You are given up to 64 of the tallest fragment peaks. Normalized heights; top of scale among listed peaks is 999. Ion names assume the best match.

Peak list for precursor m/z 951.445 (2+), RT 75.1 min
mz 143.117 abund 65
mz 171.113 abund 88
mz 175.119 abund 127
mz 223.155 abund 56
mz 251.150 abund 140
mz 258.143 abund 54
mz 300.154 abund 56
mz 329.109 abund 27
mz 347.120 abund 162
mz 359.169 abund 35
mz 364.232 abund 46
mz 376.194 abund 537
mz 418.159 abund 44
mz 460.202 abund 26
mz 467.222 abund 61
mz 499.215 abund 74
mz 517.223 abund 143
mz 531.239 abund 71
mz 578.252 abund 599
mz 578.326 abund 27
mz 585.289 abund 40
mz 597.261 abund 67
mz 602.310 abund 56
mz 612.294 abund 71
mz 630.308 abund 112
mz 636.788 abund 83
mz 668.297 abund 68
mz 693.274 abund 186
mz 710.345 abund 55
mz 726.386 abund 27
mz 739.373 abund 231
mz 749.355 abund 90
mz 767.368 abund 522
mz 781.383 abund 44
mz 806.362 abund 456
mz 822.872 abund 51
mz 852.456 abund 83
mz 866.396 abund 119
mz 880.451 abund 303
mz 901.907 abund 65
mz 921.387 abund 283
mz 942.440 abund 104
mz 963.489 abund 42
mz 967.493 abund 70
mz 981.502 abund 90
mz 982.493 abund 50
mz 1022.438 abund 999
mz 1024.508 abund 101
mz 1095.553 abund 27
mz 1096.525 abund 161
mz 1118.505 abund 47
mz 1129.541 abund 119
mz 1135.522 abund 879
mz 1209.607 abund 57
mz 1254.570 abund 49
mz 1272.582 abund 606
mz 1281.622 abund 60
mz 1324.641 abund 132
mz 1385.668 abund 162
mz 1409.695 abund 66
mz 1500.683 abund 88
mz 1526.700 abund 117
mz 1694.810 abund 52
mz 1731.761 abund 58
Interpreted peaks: 143.12 (a2) | 171.11 (b2) | 175.12 (y1) | 223.16 (internal-LH-CO) | 251.15 (internal-LH) | 258.14 (b3) | 347.12 (internal-SGSD) | 359.17 (y3-NH3) | 364.23 (internal-LHL) | 376.19 (y3) | 467.22 (internal-HLTD) | 499.22 (b6-H2O) | 517.22 (b6) | 578.25 (y5) | 602.31 (a7) | 612.29 (b7-H2O) | 630.31 (b7) | 636.79 (y11^2+) | 693.27 (y6) | 739.37 (a8) | 749.36 (b8-H2O) | 767.37 (b8) | 806.36 (y7) | 822.87 (y15^2+) | 852.46 (a9) | 866.40 (y16^2+) | 880.45 (b9) | 901.91 (y17^2+) | 921.39 (y8) | 942.44 (precursor-H2O^2+) | 963.49 (b10-H2O) | 981.50 (b10) | 1022.44 (y9) | 1096.53 (b11) | 1118.51 (y10-NH3) | 1135.52 (y10) | 1209.61 (b12) | 1254.57 (y11-H2O) | 1272.58 (y11) | 1324.64 (b13) | 1385.67 (y12) | 1500.68 (y13) | 1526.70 (b15) | 1731.76 (y16)
Best match: VASGSDLHLTDIDSDSNR
Probability: 0.99
Mods: none; Monoisotopic mass: 1900.8763 Da; Source protein: Unconventional myosin-XVIIIa (Myo18a, Q9JMH9); Position in protein: 70-87; Stretches of unproven order: G4-S5, S14-D15, S16-N17

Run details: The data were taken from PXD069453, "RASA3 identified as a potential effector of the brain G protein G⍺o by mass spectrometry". The sample analysed here came from Mus musculus. Proteins were subjected to digestion with trypsin. Acquired on Q Exactive Plus with HCD.